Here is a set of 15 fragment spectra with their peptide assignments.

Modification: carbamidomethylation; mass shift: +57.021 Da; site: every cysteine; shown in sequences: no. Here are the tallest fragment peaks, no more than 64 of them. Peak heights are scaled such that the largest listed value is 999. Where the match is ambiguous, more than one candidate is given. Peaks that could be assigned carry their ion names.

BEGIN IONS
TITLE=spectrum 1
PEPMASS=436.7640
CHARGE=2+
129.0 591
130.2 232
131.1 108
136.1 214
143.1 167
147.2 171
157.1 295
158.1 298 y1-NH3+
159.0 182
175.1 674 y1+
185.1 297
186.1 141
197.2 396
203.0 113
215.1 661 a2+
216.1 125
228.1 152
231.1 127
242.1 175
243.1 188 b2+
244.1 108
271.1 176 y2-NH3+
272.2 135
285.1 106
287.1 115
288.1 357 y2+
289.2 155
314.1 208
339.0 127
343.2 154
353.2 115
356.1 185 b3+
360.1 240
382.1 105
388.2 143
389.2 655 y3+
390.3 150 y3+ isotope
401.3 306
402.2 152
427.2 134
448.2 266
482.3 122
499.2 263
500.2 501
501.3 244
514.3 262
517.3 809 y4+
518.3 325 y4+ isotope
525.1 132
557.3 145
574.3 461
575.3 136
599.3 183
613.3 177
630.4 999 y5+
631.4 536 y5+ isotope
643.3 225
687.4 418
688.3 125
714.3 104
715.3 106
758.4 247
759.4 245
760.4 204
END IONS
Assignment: EILQTLR [very likely, 90%]
Mods: none
Formula: C38H69N11O12
Calculated monoisotopic mass: 871.5127 Da
Bonds covered: 5 of 6

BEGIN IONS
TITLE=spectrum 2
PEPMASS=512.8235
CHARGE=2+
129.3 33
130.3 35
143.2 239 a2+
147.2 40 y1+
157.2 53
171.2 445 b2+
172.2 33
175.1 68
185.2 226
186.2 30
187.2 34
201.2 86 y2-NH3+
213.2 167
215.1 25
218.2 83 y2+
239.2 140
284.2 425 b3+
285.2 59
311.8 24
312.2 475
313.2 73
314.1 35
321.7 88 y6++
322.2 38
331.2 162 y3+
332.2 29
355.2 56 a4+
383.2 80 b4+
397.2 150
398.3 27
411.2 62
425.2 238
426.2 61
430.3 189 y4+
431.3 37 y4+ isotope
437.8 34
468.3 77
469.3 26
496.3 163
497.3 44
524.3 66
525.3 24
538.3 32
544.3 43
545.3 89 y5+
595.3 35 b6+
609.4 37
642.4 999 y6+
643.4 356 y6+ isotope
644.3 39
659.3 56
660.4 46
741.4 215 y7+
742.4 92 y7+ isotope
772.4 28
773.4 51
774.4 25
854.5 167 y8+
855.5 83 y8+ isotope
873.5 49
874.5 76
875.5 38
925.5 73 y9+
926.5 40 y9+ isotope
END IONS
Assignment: VALVPDVIAK [near certain, 99%]
Mods: none
Formula: C48H85N11O13
Calculated monoisotopic mass: 1023.6328 Da
Bonds covered: 9 of 9

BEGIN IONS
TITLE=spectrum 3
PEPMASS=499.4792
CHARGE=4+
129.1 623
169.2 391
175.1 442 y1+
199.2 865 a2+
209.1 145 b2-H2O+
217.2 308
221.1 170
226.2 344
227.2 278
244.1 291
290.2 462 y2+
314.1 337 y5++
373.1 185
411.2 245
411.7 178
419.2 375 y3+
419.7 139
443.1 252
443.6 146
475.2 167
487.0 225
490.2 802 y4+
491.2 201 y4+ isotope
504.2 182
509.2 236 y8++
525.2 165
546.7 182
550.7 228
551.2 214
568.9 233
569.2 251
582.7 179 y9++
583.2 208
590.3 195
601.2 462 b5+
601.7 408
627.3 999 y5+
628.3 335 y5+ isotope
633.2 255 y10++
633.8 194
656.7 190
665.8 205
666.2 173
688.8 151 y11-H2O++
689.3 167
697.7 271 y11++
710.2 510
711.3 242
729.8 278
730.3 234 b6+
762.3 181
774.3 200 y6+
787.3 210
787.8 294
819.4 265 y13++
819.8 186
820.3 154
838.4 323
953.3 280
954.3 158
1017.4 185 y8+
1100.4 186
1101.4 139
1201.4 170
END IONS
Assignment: ILMDKETFDQM[+15.9949]HAEDR [near certain, 99%]
Mods: oxidation on M11
Formula: C83H131N23O30S2
Calculated monoisotopic mass: 1993.8874 Da
Bonds covered: 11 of 15

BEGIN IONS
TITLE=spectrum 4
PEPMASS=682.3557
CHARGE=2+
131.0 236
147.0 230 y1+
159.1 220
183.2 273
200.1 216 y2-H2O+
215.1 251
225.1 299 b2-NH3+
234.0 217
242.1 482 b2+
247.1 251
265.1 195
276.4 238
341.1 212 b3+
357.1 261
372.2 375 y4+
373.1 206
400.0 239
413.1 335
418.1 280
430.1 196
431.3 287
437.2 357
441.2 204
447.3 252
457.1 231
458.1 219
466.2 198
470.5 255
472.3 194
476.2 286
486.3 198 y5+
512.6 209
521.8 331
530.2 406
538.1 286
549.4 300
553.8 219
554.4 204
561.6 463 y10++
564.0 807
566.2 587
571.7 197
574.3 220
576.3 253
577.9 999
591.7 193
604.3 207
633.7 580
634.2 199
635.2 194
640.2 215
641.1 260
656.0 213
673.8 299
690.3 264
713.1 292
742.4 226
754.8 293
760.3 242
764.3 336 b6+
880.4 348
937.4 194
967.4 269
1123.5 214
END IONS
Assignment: IQVM[+15.9949]IYNNPGAK [near certain, 99%]
Mods: oxidation on M4
Formula: C60H98N16O18S
Calculated monoisotopic mass: 1362.6966 Da
Bonds covered: 6 of 11

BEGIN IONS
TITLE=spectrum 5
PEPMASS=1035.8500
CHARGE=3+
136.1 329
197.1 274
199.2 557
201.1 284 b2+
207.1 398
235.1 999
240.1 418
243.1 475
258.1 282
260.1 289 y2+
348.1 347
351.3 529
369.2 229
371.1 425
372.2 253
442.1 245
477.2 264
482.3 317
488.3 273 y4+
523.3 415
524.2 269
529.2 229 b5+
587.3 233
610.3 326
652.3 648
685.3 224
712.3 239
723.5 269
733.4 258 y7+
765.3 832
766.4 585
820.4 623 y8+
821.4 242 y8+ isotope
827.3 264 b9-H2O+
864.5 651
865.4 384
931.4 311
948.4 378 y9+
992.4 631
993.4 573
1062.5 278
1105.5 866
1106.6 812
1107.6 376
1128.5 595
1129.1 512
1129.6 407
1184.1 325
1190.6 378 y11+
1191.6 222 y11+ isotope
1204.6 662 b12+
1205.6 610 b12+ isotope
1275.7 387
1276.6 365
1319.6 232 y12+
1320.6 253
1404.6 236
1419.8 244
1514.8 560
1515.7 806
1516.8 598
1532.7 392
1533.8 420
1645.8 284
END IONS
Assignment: SLAEQSASATEEIEQIVEEIQSGTSEVIK [very likely, 90%]
Mods: none
Formula: C130H217N33O54
Calculated monoisotopic mass: 3104.5249 Da
Bonds covered: 10 of 28

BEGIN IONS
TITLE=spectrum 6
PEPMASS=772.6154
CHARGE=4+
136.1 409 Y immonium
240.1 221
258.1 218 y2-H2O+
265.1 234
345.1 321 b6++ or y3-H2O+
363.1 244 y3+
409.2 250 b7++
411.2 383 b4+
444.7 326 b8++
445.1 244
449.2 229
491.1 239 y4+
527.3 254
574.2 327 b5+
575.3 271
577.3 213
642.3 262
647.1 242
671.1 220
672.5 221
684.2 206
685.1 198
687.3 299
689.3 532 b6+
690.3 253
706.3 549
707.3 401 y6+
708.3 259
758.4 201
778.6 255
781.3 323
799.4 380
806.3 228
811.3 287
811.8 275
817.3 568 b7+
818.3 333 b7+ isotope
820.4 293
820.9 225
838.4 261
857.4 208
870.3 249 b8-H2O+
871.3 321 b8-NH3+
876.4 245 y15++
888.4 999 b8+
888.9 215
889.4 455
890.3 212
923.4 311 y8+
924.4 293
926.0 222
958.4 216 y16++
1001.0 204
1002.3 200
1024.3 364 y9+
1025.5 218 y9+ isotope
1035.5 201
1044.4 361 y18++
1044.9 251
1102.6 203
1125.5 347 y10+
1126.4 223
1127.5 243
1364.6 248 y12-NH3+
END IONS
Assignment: HTATYDQAIATYLQEQQTTSESEKSEK [near certain, 99%]
Mods: none
Formula: C130H203N35O52
Calculated monoisotopic mass: 3086.4316 Da
Bonds covered: 14 of 26

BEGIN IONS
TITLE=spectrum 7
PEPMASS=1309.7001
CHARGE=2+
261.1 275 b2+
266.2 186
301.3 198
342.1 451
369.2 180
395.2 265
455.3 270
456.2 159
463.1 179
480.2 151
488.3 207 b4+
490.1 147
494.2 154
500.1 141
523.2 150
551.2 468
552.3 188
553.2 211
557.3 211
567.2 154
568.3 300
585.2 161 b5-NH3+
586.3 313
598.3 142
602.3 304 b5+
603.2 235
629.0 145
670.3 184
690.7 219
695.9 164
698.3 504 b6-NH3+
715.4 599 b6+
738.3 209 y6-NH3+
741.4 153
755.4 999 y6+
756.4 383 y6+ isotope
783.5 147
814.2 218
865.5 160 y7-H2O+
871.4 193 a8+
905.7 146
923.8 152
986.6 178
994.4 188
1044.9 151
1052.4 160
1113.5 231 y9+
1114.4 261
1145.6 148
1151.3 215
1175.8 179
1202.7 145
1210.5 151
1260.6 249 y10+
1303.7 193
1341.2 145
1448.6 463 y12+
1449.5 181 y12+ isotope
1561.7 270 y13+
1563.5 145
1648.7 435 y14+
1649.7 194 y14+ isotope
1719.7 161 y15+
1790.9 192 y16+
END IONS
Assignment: FIINNIIAASLTSFETQPQNQLR [near certain, 99%]
Mods: none
Formula: C117H188N32O36
Calculated monoisotopic mass: 2617.3864 Da
Bonds covered: 12 of 22

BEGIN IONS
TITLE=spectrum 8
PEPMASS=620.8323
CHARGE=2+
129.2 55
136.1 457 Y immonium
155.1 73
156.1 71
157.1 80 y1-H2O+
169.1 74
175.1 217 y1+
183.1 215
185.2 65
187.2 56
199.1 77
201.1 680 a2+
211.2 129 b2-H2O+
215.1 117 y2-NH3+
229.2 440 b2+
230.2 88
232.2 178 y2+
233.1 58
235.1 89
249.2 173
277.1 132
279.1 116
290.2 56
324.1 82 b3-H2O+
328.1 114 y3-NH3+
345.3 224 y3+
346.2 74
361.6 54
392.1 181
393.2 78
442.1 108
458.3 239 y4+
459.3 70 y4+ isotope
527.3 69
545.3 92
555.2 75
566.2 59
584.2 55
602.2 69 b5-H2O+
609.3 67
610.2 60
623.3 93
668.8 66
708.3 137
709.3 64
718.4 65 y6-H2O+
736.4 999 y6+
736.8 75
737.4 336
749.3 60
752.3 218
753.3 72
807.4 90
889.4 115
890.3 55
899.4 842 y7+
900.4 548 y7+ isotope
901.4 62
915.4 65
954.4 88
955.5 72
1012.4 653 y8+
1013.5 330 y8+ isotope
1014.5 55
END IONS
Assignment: EVLYDYILGR [near certain, 99%]
Mods: none
Formula: C58H89N13O17
Calculated monoisotopic mass: 1239.6499 Da
Bonds covered: 7 of 9

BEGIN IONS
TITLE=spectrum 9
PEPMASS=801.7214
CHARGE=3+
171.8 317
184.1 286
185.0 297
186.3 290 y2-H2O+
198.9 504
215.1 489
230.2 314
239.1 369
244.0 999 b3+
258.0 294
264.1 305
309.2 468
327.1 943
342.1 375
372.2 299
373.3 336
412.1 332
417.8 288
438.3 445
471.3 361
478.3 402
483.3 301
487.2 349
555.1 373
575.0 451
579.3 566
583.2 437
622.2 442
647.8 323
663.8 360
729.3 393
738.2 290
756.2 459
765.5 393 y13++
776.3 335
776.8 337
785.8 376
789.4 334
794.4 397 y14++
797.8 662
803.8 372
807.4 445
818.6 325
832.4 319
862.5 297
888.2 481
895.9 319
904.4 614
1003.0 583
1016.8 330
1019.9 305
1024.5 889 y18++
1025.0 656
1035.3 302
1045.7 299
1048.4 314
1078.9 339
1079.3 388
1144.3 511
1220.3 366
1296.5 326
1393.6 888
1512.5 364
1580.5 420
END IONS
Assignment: DGAIVCNSGHFDIEIDLETLGK [very likely, 90%]
Mods: only the fixed ones
Formula: C103H163N27O37S
Calculated monoisotopic mass: 2402.1424 Da
Bonds covered: 4 of 21

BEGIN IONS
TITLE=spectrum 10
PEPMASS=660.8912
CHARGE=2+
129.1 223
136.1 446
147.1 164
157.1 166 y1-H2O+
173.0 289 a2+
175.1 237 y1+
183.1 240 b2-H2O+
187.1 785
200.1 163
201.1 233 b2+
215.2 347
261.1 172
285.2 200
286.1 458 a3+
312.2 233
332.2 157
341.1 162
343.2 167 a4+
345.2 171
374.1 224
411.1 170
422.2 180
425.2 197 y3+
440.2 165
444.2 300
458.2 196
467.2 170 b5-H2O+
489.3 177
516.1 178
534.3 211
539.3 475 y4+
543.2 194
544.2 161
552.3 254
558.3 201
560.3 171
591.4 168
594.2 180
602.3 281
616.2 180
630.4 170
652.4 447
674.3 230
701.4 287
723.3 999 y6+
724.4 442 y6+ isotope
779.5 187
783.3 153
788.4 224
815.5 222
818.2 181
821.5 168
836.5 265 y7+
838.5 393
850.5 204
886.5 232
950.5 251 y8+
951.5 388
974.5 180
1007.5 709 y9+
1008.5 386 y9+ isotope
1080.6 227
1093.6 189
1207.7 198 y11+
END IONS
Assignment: ISIGNLAINHIR [near certain, 99%]
Mods: none
Formula: C58H101N19O16
Calculated monoisotopic mass: 1319.7674 Da
Bonds covered: 9 of 11

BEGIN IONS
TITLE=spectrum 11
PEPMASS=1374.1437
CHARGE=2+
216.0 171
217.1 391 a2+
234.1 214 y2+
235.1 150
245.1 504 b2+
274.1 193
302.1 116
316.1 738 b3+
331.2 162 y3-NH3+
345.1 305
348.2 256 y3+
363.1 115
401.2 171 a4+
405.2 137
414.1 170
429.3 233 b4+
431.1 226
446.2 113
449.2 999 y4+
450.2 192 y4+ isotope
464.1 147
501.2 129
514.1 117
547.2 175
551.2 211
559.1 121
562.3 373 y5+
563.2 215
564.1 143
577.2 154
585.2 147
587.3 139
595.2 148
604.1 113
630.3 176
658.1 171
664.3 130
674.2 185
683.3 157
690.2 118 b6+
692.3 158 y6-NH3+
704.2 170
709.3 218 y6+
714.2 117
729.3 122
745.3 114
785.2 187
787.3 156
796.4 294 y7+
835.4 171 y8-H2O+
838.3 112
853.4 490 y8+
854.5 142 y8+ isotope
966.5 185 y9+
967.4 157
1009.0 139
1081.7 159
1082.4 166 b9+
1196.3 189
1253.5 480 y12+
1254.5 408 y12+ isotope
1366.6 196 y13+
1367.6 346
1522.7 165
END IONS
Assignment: MIALCTTCMAEVIGDDLGSFITNSK [near certain, 99%]
Mods: only the fixed ones
Formula: C115H191N29O40S4
Calculated monoisotopic mass: 2746.2686 Da
Bonds covered: 15 of 24

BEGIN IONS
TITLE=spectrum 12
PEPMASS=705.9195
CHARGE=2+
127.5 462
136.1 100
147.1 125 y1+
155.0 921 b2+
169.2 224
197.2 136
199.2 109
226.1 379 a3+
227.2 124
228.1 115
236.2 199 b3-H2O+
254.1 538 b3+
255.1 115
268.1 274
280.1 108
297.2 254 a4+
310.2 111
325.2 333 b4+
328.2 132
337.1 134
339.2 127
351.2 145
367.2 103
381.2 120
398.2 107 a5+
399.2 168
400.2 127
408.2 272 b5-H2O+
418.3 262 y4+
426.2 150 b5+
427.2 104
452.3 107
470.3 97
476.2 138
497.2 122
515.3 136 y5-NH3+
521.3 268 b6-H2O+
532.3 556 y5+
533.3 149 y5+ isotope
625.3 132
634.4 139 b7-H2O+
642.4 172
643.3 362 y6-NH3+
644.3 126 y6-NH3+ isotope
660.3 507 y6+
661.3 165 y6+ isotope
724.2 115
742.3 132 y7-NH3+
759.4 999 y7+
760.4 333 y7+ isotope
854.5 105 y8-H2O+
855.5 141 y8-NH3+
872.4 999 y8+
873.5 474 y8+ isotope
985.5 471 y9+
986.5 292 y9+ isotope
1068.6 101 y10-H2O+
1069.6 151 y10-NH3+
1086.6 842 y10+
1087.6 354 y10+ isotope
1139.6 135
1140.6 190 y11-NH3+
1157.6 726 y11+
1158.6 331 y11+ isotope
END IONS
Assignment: GPVATLLVQNGTLK [near certain, 99%]
Mods: none
Formula: C63H111N17O19
Calculated monoisotopic mass: 1409.8242 Da
Bonds covered: 10 of 13

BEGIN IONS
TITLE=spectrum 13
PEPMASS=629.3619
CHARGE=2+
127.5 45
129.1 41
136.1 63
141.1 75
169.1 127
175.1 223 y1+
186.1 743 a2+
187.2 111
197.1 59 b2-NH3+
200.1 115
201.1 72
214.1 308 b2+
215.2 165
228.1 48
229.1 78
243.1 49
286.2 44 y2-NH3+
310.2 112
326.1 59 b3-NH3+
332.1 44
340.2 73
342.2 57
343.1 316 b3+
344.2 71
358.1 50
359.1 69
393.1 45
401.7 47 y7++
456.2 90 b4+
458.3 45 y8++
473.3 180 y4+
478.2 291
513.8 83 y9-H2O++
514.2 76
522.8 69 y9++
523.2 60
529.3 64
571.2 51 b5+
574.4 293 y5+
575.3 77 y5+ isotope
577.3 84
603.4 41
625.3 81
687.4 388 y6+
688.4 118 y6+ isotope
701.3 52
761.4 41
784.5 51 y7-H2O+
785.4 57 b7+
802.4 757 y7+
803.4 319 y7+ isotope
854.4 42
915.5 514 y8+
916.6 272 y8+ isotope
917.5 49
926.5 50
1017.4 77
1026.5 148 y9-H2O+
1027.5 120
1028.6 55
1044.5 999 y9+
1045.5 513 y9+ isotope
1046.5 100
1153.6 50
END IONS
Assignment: NVEIDLTGLKR [near certain, 99%]
Mods: none
Formula: C54H96N16O18
Calculated monoisotopic mass: 1256.7089 Da
Bonds covered: 7 of 10

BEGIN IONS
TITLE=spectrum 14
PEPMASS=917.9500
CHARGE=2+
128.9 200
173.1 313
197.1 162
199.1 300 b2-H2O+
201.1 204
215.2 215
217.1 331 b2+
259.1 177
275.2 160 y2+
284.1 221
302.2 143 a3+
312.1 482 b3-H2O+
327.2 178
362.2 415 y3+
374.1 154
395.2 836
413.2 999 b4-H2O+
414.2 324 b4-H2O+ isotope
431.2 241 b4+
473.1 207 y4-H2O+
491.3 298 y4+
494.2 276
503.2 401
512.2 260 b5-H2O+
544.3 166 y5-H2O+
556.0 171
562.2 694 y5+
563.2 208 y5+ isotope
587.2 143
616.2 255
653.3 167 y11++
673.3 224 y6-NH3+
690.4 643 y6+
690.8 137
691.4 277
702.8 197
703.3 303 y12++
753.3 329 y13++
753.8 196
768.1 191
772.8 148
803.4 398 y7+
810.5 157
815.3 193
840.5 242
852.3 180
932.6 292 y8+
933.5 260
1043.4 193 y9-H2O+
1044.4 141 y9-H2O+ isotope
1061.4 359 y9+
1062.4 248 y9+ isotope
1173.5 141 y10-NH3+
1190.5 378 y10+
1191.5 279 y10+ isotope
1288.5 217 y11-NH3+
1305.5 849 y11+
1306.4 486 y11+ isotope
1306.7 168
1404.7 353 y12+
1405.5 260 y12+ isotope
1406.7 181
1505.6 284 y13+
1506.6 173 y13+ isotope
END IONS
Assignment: ESITVDEEEIKAESQK [near certain, 99%]
Mods: none
Formula: C76H127N19O33
Calculated monoisotopic mass: 1833.8844 Da
Bonds covered: 13 of 15

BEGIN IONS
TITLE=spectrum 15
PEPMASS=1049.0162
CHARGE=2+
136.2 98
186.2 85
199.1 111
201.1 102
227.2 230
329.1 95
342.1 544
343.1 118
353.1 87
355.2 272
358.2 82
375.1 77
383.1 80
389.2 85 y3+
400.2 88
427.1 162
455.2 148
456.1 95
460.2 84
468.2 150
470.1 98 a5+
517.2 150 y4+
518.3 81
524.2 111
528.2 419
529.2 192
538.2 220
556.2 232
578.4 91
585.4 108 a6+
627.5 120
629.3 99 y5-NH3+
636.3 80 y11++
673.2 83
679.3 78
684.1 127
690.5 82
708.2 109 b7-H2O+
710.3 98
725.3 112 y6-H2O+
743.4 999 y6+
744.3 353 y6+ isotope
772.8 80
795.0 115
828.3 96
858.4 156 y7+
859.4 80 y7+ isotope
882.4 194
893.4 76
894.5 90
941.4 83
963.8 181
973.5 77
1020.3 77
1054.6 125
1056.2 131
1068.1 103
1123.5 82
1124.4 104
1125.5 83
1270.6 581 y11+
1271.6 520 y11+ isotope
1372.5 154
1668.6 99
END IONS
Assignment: ASIPEDLTPSDLDPEQIEK [very likely, 90%]
Mods: none
Formula: C90H145N21O36
Calculated monoisotopic mass: 2096.0161 Da
Bonds covered: 5 of 18

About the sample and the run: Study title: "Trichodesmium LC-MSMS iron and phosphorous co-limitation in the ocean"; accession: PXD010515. The sample was prepared from Trichodesmium erythraeum IMS101. The digestion used trypsin. For these measurements the instrument was Orbitrap Fusion. Fragment tolerance: 0.5 m/z.